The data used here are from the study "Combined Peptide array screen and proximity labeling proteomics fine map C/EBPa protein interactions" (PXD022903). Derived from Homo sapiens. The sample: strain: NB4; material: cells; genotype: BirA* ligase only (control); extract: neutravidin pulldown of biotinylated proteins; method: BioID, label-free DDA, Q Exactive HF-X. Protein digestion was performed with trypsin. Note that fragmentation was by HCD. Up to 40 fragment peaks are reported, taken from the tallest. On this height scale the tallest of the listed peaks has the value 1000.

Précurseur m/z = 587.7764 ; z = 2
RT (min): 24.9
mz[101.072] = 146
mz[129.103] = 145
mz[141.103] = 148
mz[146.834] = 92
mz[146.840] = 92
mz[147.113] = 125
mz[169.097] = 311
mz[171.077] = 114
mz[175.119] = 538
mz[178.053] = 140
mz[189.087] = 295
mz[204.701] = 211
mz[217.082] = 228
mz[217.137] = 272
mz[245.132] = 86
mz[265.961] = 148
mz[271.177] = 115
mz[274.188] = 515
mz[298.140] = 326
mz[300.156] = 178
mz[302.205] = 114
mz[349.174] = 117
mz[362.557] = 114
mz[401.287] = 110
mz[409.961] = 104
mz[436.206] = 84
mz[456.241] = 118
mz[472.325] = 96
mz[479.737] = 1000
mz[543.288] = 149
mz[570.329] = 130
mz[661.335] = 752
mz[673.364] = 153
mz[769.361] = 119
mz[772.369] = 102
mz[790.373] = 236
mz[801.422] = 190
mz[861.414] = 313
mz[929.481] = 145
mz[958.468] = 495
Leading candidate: SEPAEPC(+57.02)IGSK
Conf.: almost certain, 99%
Modified residues: carbamidomethylation on C7
Chemical formula: C48H79N13O19S
Intensity explained: 45%
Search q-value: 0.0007
Species: Homo sapiens
Neutral mass: 1173.538 Da
Residues the ladder does not order: S1-E2, P6-S10
Fragment matches: 129.103 is y1-H2O, 147.113 is y1, 189.087 is a2, 217.082 is b2, 298.140 is int EPA, 479.737 is y9 2+, 661.335 is y6, 772.369 is y7-H2O, 790.373 is y7, 861.414 is y8, 958.468 is y9